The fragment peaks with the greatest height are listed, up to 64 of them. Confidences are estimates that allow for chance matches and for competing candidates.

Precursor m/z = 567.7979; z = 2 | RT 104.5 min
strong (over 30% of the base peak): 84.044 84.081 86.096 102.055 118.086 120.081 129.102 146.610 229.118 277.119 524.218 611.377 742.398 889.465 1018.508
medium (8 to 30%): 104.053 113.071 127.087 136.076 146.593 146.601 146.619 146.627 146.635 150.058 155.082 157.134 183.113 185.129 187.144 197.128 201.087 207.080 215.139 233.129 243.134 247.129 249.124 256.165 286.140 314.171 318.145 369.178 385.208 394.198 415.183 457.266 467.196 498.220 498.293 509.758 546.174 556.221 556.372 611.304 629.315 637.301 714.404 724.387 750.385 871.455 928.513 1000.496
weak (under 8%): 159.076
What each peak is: immonium E-H2O (84.04), immonium L/I (86.10), immonium E (102.06), immonium M (104.05), immonium Y (136.08), y1 (150.06), a2 (157.13), b2 (185.13), y2 (207.08), b3 (256.17), internal-LAE (314.17), internal-GPY (318.15), b4 (385.21), y4 (467.20), b5 (498.29), y5 (524.22), b6 (611.38), y6 (637.30), y7 (750.39), b9 (928.51)
Likeliest peptide: ALAELLGPYGM
Conf.: 0.99
Alternative assignments: none close
Molecular formula: C52H83N11O15S
Calculated monoisotopic mass: 1133.5791 Da
Explained intensity: 33%
Backbone bonds with an ion: 8 of 10
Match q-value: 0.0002
Protein: Nck-associated protein 1-like (NCKAP1L, P55160)
Protein positions: 839-849
Protein's organism: Homo sapiens
Neutral mass: 1133.581 Da

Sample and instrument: The analysed material came from Homo sapiens. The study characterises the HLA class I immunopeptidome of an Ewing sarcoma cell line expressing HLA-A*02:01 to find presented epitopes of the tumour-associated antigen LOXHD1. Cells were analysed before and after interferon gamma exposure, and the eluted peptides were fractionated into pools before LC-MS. Recorded for this sample: run type: fraction series; strain: SK-N-MC expressing HLA-A*02:01; material: cells; health: Ewing sarcoma; treatment: interferon gamma; dose: 100 IU/mL; time: 24 h; extract: HLA class I peptides (bb7.2 immunoprecipitation); fraction: 5. The samples were not digested with a protease. Setup: Orbitrap Fusion, HCD.